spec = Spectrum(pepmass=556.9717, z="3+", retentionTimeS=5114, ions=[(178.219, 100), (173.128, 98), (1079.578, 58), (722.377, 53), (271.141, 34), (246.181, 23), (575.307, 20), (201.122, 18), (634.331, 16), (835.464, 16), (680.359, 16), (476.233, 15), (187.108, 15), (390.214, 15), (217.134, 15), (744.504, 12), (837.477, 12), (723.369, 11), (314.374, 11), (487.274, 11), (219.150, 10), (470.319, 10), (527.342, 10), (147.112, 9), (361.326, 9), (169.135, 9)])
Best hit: SIFK[+114.0429]PFIFVDDVK
Est. probability: 99%
Modified residues: a diglycine remnant of ubiquitin on K4 | Elemental formula: C81H121N17O21 | Theoretical neutral mass: 1667.8923 Da | Bond coverage: 8 of 12 | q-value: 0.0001 | Protein match: Secernin-1 (SCRN1, Q12765) | Residues: 303-315 | Species: Homo sapiens | Observed mass: 1667.893 Da | Residues whose order the peaks leave open: S1-I2, F3-K4, P5-F6
Matched peaks:
m/z 173.128: a2
m/z 1079.578: y9
m/z 722.377: y6
m/z 246.181: y2
m/z 575.307: y5
m/z 201.122: b2
m/z 634.331: int. FK[+114.0429]PF
m/z 835.464: y7
m/z 476.233: y4
m/z 390.214: int. FK[+114.0429]
m/z 147.112: y1

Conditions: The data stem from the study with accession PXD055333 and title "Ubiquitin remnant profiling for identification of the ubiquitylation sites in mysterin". Organism of origin: Homo sapiens. Recorded for this sample: strain: HEK293T; material: cells; genotype: mysterin RING finger mutant (H4014N) overexpression; extract: K-ε-GG ubiquitin remnant peptide enrichment. Peptides were produced with trypsin as the protease. The instrument in this experiment was Orbitrap Fusion Lumos; ions were fragmented by HCD.